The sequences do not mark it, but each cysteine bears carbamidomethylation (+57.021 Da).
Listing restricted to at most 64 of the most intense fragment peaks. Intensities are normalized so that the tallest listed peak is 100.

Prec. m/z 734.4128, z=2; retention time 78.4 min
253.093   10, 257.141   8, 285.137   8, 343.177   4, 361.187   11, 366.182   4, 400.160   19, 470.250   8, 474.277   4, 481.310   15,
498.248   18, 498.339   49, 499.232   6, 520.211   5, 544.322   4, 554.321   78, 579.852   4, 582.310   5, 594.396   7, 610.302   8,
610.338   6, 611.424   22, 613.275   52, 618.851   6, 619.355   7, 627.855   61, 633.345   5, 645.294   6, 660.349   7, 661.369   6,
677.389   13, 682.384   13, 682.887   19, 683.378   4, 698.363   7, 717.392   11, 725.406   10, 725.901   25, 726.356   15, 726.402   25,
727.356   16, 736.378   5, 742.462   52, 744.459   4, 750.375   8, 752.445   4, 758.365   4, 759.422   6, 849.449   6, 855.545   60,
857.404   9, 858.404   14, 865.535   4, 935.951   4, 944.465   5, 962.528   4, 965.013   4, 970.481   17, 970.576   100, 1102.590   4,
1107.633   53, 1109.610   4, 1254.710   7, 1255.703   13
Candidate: NVFHDIMIPLIR, probability 99%
Modifications: none
Elemental formula: C68H110N18O16S
Intensity explained: 76%
Backbone bonds with an ion: 8 of 11
Observed mass: 1466.811 Da
Residues the ladder does not order: P9-R12
What each peak is: [(498.339, "y4"), (611.424, "y5"), (742.462, "y6"), (855.545, "y7"), (970.576, "y8"), (1107.633, "y9"), (554.321, "y9 2+"), (1254.710, "y10"), (627.855, "y10 2+"), (677.389, "y11 2+"), (361.187, "b3"), (498.248, "b4"), (613.275, "b5"), (726.356, "b6"), (857.404, "b7"), (970.481, "b8"), (481.310, "y4-NH3"), (594.396, "y5-NH3"), (618.851, "y10-H2O 2+"), (343.177, "b3-H2O"), (470.250, "a4"), (698.363, "a6"), (725.406, "precursor-H2O 2+"), (725.901, "precursor-NH3 2+"), (253.093, "int(HD)"), (400.160, "int(FHD)"), (499.232, "int(VFHD)"), (619.355, "y10-H2O 2+ iso1"), (726.402, "precursor-NH3 2+ iso1")]

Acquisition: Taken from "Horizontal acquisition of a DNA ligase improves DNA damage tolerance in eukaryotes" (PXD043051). Source organism: Adineta vaga. The peptides come from proteins digested with trypsin. The experiment used timsTOF Pro as its mass spectrometer.